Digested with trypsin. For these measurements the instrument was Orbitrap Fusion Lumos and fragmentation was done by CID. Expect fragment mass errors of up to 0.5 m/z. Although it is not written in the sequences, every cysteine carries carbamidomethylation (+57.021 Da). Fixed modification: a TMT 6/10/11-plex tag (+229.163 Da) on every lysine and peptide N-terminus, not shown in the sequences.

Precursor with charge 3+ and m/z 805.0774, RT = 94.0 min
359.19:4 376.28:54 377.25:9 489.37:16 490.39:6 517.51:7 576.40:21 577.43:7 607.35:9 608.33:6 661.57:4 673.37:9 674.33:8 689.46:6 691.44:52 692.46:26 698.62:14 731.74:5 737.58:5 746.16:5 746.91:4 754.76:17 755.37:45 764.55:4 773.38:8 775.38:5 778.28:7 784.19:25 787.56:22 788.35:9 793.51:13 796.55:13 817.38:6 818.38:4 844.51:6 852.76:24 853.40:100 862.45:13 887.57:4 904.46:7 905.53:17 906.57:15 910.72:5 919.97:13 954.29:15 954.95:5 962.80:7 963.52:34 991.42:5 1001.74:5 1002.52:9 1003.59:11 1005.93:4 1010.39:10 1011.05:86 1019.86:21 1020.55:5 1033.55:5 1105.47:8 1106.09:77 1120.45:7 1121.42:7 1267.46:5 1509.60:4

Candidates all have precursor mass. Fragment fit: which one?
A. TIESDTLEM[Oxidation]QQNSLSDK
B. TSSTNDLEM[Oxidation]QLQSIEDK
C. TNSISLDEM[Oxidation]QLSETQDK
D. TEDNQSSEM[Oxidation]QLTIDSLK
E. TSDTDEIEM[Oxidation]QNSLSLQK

Best fit: D

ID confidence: 99%
What each peak is:
853.40: b13-H2O++
376.28: y1
691.44: y4
692.46: y4 M+1
787.56: y5-NH3
576.40: y3
1019.86: b16++
754.76: b11++
905.53: y6
489.37: y2
698.62: b10++
796.55: b12-H2O++
1010.39: b16-H2O++
377.25: y1 M+1
673.37: y4-H2O
577.43: y3 M+1
904.46: b6
1120.45: b8
817.38: b5
490.39: y2 M+1
991.42: b7
1267.46: b9
359.19: y1-NH3
887.57: y6-H2O
818.38: b5 M+1